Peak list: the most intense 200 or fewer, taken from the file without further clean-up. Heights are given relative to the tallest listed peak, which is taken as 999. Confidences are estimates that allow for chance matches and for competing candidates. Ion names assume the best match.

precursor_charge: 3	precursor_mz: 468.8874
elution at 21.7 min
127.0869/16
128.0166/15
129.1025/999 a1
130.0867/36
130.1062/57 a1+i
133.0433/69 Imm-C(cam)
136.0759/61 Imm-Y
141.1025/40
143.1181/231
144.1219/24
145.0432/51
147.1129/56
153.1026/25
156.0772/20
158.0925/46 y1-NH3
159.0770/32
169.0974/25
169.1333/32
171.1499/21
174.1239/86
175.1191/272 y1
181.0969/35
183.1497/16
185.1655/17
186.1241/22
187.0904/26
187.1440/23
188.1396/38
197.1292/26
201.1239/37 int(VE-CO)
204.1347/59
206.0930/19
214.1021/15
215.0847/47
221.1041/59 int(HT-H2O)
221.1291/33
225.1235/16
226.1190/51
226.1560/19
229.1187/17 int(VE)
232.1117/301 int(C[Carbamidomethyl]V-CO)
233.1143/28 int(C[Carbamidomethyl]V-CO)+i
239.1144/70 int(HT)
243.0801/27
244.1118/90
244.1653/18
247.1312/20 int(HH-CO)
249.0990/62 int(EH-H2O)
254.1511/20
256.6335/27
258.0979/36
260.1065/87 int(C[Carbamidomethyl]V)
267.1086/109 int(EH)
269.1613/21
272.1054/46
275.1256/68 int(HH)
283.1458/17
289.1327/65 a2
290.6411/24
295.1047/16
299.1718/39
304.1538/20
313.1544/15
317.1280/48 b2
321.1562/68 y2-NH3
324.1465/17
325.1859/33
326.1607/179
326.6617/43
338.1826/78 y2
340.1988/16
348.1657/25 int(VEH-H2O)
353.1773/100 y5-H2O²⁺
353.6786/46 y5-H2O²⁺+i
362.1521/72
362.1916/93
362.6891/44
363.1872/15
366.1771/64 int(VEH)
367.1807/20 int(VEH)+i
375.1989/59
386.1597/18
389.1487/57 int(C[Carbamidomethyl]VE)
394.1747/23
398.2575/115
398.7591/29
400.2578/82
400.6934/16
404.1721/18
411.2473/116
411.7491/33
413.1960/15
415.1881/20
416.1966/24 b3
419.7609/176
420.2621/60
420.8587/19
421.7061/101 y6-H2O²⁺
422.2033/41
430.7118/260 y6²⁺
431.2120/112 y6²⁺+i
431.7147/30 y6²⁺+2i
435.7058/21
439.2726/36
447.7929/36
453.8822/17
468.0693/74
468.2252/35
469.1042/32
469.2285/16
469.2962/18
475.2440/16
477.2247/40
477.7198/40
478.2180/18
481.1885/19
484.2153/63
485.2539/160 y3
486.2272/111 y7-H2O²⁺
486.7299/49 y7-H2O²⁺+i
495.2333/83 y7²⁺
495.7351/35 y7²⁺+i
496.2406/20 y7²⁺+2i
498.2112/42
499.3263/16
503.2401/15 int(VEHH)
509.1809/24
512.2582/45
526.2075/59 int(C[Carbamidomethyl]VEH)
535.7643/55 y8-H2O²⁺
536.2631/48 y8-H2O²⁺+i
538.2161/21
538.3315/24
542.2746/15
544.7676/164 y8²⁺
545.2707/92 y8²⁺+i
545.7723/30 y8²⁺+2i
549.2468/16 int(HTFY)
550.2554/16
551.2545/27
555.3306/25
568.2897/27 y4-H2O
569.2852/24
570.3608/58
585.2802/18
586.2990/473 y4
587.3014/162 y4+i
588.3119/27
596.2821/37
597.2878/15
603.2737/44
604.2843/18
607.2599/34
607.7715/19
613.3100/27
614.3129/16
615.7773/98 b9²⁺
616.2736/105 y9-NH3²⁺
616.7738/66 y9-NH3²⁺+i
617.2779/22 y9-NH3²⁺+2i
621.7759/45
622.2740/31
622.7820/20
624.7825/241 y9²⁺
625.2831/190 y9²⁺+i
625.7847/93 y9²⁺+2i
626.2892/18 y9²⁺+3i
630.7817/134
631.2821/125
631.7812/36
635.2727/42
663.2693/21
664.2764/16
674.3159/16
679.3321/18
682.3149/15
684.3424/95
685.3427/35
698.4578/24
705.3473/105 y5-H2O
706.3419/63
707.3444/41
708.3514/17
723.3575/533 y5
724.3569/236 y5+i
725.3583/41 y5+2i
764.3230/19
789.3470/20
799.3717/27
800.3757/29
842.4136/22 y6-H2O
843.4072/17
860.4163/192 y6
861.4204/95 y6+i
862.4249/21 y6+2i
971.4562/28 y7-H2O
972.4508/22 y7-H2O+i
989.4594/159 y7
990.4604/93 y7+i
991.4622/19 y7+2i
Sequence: [Carbamidomethyl]-VC[Carbamidomethyl]VEHHTFYR - 0.90
PTMs: carbamidomethylation on the N-terminus and carbamidomethylation on C2
Formula: C62H89N19O17S
Theoretical neutral mass: 1403.6405 Da
Precursor error: -0.1 ppm
Bonds covered: 9 of 9
Protein's organism: Homo sapiens
Precursor neutral mass: 1403.640 Da
Order not shown by the fragments: none

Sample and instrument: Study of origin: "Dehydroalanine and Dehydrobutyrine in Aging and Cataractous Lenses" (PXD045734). The sample material stems from Homo sapiens. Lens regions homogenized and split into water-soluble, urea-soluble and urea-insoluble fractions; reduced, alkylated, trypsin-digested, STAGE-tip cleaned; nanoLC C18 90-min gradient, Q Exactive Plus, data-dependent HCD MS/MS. Conditions of this sample: material: lens fiber cells; extract: urea-insoluble fraction. Peptides were generated by digestion with trypsin. Acquired with HCD fragmentation.